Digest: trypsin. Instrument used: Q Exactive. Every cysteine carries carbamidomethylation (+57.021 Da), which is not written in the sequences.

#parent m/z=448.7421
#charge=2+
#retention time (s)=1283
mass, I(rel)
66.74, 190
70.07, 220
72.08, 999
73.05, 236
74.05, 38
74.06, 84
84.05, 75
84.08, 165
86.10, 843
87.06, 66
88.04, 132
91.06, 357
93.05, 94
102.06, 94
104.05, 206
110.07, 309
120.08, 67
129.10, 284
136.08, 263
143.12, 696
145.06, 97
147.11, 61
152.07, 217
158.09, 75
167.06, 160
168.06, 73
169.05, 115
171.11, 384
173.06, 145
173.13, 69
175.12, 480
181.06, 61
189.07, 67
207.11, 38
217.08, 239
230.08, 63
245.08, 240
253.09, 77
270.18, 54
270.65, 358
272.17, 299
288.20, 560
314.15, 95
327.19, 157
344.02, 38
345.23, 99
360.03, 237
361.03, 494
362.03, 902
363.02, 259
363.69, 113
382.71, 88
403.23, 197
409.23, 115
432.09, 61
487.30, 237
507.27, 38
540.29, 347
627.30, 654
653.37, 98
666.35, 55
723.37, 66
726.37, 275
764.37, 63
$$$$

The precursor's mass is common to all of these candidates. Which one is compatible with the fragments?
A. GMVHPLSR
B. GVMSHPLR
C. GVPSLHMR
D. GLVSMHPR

Answer: D (GLVSMHPR). Matched fragment ions of the b and y series: 2 for A, 2 for B, 1 for C and 9 for D.

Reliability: confident
Assigned peaks:
- 175.12: y1+
- 272.17: y2+
- 409.23: y3+
- 627.30: y5+
- 314.15: y5++
- 726.37: y6+
- 363.69: y6++
- 171.11: b2+
- 270.18: b3+
- 158.09: y1-NH3+
- 143.12: a2+
- 70.07: imm. P
- 72.08: imm. V
- 86.10: imm. L/I
- 104.05: imm. M
- 110.07: imm. H